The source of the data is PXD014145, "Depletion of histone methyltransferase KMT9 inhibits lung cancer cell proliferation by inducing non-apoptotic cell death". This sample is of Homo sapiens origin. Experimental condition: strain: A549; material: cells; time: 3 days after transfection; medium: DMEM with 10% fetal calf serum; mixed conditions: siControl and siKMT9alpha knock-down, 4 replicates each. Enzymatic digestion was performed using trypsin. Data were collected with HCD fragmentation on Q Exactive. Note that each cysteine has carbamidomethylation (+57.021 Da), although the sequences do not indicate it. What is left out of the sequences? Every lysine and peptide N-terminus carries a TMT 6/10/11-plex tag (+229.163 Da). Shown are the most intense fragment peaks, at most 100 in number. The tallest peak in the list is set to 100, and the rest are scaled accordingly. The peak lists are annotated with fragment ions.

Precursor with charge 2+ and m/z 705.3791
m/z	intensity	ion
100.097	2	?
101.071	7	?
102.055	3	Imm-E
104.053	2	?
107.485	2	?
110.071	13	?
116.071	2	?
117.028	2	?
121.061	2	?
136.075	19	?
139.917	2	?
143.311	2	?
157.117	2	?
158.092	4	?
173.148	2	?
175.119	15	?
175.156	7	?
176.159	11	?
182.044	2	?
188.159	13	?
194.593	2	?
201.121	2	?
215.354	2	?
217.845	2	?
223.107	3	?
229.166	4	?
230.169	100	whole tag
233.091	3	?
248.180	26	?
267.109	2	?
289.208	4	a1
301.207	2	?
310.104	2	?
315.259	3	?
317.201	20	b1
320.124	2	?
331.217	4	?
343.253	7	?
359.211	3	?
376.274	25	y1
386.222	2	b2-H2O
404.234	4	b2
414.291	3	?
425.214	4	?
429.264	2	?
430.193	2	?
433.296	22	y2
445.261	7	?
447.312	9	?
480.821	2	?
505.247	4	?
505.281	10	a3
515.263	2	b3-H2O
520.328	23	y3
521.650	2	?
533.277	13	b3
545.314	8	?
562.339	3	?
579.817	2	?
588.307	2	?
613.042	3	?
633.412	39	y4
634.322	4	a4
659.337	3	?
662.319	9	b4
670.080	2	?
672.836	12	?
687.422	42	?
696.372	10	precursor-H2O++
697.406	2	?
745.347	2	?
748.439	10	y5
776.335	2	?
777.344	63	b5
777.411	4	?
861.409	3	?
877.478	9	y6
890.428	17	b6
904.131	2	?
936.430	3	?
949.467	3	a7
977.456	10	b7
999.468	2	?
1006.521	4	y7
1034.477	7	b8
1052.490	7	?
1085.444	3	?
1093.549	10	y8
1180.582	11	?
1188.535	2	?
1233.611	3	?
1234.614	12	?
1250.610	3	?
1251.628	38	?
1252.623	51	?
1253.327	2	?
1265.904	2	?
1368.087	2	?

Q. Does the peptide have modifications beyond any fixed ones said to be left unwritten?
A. No.

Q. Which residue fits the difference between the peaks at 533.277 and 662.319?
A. The residue matching the gap of 129.042 is glutamate (E), residue mass 129.043.

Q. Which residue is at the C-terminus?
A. Lysine, written K.

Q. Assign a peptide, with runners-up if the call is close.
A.
1. SSEEDLSGK, very high

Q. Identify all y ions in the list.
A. y1, y2, y3, y4, y5, y6, y7 and y8.

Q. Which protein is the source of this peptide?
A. NK-tumor recognition protein (NKTR, P30414), residues 1061 to 1069.

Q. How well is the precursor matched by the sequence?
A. By calculation the m/z is 705.3798, which means an error of -1.1 ppm.